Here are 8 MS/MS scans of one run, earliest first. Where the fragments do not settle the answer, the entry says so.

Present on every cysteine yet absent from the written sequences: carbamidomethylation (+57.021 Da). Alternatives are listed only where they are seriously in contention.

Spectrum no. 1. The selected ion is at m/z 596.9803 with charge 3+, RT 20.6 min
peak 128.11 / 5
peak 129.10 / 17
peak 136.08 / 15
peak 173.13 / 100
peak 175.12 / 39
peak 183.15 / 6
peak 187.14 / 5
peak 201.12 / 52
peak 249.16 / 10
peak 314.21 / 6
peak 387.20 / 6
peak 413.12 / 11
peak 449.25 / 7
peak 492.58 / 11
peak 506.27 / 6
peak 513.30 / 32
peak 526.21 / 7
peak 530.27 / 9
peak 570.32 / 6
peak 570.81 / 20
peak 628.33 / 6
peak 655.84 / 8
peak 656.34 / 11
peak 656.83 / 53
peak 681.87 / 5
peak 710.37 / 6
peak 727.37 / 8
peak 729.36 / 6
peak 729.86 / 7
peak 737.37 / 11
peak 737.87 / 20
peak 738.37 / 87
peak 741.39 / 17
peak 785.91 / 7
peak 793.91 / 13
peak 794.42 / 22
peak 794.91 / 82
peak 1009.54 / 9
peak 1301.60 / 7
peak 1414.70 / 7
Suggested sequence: TVIYGDKDRPSGIPDR (prob. 0.75)
Ion assignments:
136.08 → Imm-Y
173.13 → a2
175.12 → y1
201.12 → b2
314.21 → b3
387.20 → y3
449.25 → y8 2+
492.58 → y13 3+
530.27 → y14 3+
570.81 → y10 2+
628.33 → y11 2+
656.83 → y12 2+
729.36 → y13-H2O 2+
729.86 → y13-NH3 2+
738.37 → y13 2+
741.39 → y7
785.91 → y14-H2O 2+
794.91 → y14 2+

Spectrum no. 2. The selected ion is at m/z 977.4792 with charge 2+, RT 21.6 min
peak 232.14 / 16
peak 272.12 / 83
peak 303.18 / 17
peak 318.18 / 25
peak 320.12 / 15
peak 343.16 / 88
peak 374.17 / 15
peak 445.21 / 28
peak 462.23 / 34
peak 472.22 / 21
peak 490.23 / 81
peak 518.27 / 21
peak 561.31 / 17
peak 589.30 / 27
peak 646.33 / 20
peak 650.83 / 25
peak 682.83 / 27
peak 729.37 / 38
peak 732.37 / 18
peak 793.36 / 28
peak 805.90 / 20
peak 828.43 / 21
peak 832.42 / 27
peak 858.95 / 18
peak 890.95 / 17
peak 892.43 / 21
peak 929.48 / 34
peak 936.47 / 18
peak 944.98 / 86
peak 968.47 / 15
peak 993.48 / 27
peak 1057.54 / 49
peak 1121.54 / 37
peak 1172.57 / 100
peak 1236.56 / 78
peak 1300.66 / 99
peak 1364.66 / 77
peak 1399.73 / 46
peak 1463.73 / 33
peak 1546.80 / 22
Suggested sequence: GDVAFVKDQTVM(+15.99)QNTAGR isolated at M+1 (prob. 0.99)
Theoretical neutral mass: 1951.9422 Da
Cleavages seen: 14 of 17
Residues the ladder does not order: G1-D2, N14-T15, G17-R18
Ion assignments:
232.14 → y2
272.12 → b3
303.18 → y3
318.18 → int VAF
343.16 → b4
462.23 → a5
472.22 → b5-H2O
490.23 → b5
518.27 → y5
561.31 → a6
589.30 → b6
646.33 → y6
650.83 → y12-CH4SO 2+
682.83 → y12 2+
729.37 → y7-CH4SO
732.37 → y13 2+
793.36 → y7
805.90 → y14 2+
828.43 → y8-CH4SO
832.42 → b8
858.95 → y16-CH4SO 2+
890.95 → y16 2+
892.43 → y8
929.48 → y9-CH4SO
944.98 → precursor-CH4SO 2+
968.47 → precursor-NH3 2+
993.48 → y9
1057.54 → y10-CH4SO
1121.54 → y10
1172.57 → y11-CH4SO
1236.56 → y11
1300.66 → y12-CH4SO
1364.66 → y12
1399.73 → y13-CH4SO
1463.73 → y13
1546.80 → y14-CH4SO

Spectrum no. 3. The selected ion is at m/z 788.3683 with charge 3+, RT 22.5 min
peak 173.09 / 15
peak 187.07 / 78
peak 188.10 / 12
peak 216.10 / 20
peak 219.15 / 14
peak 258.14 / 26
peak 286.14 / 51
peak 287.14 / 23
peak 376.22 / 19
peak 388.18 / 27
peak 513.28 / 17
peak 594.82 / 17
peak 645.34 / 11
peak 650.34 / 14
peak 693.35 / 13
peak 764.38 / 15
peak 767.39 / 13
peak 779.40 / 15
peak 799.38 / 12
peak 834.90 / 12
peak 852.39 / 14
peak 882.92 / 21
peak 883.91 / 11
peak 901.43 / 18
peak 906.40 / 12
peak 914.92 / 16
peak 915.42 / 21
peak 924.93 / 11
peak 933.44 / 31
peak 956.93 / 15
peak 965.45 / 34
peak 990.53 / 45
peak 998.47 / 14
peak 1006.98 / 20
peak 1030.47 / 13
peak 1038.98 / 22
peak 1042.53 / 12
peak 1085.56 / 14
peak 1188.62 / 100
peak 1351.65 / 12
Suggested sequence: GEVFTCAVM(+15.99)HEALHNHHTQK isolated at M+1 (prob. 0.98)
Theoretical neutral mass: 2361.0743 Da
Cleavages seen: 13 of 19
Residues the ladder does not order: G1-E2, V8-M9, H10-E11, A12-L13, T18-K20
Ion assignments:
187.07 → b2
258.14 → a3
286.14 → b3
376.22 → y3
513.28 → y4
650.34 → y5
764.38 → y6
767.39 → y13-CH4SO 2+
799.38 → y13 2+
834.90 → y14 2+
882.92 → y15-CH4SO 2+
901.43 → y7
906.40 → y15-NH3 2+
914.92 → y15 2+
915.42 → y15 2+ 13C
933.44 → y16-CH4SO 2+
956.93 → y16-NH3 2+
965.45 → y16 2+
1006.98 → y17-CH4SO 2+
1030.47 → y17-NH3 2+
1038.98 → y17 2+
1085.56 → y9
1351.65 → y11

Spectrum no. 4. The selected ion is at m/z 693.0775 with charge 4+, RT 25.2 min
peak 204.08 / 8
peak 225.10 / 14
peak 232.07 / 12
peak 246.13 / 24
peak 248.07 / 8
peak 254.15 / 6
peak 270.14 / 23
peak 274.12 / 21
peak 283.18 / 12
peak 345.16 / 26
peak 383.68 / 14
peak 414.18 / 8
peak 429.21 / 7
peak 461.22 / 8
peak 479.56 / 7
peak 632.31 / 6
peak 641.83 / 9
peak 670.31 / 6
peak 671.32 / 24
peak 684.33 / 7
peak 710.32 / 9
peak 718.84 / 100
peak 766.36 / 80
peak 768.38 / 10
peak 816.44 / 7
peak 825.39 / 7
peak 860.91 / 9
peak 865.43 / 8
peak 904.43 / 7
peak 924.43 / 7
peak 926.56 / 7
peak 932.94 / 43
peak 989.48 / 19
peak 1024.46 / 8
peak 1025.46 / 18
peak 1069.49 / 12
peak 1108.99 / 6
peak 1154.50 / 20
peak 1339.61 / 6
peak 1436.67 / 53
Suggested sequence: SSLCALCIGSANVPGKECVPNNHER (prob. 0.99)
Theoretical neutral mass: 2768.2793 Da
Cleavages seen: 14 of 24
Residues the ladder does not order: S2-L6, G15-K16, P20-R25
Ion assignments:
204.08 → int CA-CO
232.07 → int CA
246.13 → int LC-CO
254.15 → int VPG
270.14 → b3-H2O
274.12 → int LC
283.18 → int PGK
345.16 → int LCA
383.68 → y6 2+
479.56 → y12 3+
632.31 → b6
670.31 → y11 2+
671.32 → y24 4+
710.32 → y12-NH3 2+
718.84 → y12 2+
766.36 → y6
768.38 → y13 2+
825.39 → y14 2+
860.91 → y15 2+
865.43 → y7
904.43 → y16 2+
924.43 → y17-NH3 2+
932.94 → y17 2+
989.48 → y18 2+
1025.46 → y8
1069.49 → y19 2+
1154.50 → y9
1339.61 → y11
1436.67 → y12

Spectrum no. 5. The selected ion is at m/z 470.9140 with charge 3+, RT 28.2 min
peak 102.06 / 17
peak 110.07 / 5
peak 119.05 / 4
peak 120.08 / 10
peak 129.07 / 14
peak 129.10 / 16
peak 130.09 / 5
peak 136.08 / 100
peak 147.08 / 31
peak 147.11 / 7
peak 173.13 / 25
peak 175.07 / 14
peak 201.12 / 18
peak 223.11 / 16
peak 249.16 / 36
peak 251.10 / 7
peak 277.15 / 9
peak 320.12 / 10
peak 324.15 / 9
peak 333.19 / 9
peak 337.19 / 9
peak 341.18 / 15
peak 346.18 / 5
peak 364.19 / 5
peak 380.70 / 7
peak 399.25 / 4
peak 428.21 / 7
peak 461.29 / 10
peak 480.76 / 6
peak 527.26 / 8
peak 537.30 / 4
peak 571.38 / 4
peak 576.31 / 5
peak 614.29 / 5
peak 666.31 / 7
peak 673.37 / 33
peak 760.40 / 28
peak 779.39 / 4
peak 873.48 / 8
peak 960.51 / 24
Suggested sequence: SSYLSLSPDKWK (prob. 0.99)
Theoretical neutral mass: 1409.7191 Da
Cleavages seen: 10 of 11
Residues the ladder does not order: none
Ion assignments:
129.10 → y1-H2O
130.09 → y1-NH3
136.08 → Imm-Y
147.08 → a2
147.11 → y1
173.13 → int LS-CO
175.07 → b2
201.12 → int LS
223.11 → int SY-CO
249.16 → int YL-CO
251.10 → int SY
277.15 → int YL
320.12 → b3-H2O
333.19 → y2
337.19 → y5 2+
341.18 → int PDK
346.18 → int SYL-H2O
364.19 → int SYL
380.70 → y6 2+
428.21 → int SPDK
461.29 → y3
480.76 → y8 2+
527.26 → int PDKW
537.30 → y9 2+
576.31 → y4
673.37 → y5
760.40 → y6
873.48 → y7
960.51 → y8

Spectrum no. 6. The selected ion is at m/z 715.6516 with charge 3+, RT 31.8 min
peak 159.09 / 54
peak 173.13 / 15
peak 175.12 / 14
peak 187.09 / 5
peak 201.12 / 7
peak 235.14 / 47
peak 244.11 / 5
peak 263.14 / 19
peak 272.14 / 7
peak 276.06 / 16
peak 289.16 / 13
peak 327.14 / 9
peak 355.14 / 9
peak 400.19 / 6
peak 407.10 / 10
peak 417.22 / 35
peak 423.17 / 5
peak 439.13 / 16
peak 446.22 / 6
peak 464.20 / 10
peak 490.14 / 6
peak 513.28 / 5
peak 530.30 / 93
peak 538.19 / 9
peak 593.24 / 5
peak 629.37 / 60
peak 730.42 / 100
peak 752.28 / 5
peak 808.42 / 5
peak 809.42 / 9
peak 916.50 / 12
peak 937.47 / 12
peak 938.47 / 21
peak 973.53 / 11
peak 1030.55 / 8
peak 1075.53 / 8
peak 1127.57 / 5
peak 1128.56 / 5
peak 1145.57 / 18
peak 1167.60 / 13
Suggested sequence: VYCDMTTEN(+0.98)GGWTVIQNR (prob. 0.99)
Theoretical neutral mass: 2143.9303 Da
Cleavages seen: 13 of 17
Residues the ladder does not order: V1-Y2, M5-E8
Ion assignments:
159.09 → Imm-W
173.13 → int TV-CO
175.12 → y1
201.12 → int TV
235.14 → a2
244.11 → int GW
263.14 → b2
272.14 → y2-NH3
276.06 → int CD
289.16 → y2
400.19 → y3-NH3
407.10 → int CDM
417.22 → y3
423.17 → b3
439.13 → int YCD
513.28 → y4-NH3
530.30 → y4
538.19 → b4
629.37 → y5
730.42 → y6
752.28 → b6-H2O
916.50 → y7
973.53 → y8
1030.55 → y9
1127.57 → y10-H2O
1145.57 → y10

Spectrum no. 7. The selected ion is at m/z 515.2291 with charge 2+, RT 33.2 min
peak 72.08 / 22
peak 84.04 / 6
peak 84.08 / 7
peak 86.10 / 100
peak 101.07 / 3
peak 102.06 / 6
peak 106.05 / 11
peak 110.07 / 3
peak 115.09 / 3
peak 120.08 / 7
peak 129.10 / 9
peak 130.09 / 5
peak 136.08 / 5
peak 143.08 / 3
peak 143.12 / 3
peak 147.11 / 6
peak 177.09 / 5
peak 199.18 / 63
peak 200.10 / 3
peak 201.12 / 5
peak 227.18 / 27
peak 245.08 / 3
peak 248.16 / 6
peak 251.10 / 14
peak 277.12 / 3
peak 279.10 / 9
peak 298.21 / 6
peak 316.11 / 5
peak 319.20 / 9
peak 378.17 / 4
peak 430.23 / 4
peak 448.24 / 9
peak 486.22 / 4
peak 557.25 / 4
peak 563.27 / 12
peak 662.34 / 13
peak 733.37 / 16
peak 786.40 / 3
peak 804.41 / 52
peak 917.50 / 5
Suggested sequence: DYVAQFEAS (prob. 0.45)
Ion assignments:
72.08 → Imm-V
84.04 → Imm-E-H2O
101.07 → Imm-Q
102.06 → Imm-E
106.05 → y1
120.08 → Imm-F
136.08 → Imm-Y
177.09 → y2
251.10 → a2
279.10 → b2
378.17 → b3

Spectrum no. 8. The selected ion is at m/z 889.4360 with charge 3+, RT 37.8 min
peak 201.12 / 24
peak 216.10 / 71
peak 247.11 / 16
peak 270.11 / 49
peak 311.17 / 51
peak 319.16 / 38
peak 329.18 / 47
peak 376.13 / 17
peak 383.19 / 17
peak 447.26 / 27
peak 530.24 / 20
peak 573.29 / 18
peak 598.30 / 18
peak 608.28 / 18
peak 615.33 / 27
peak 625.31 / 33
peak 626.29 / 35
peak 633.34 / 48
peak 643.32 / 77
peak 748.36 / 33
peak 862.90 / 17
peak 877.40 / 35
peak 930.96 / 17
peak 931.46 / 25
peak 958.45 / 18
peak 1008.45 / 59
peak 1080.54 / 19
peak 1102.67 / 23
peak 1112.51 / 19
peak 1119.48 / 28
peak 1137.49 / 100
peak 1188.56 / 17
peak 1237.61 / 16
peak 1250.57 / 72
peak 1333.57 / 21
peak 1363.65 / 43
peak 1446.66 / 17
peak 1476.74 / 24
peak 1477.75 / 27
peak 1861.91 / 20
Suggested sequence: ISQLTNM(+15.99)GPTELLIEMEDWKGDK isolated at M+2 (prob. 0.95)
Theoretical neutral mass: 2663.2823 Da
Cleavages seen: 13 of 22
Residues the ladder does not order: I1-S2, L4-M7, G8-E11, G21-K23
Ion assignments:
201.12 → b2
216.10 → int SQ
311.17 → b3-H2O
319.16 → y3
329.18 → b3
447.26 → y4
615.33 → y5-H2O
633.34 → y5
748.36 → y6
877.40 → y7
930.96 → y16 2+
931.46 → y16 2+ 13C
1008.45 → y8
1119.48 → y9-H2O
1137.49 → y9
1188.56 → b11
1250.57 → y10
1363.65 → y11
1476.74 → y12
1477.75 → y12 13C

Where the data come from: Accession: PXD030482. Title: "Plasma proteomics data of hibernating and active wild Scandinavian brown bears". Derived from Ursus arctos arctos. For digestion, trypsin was used. Run on Q Exactive HF, fragmented with HCD.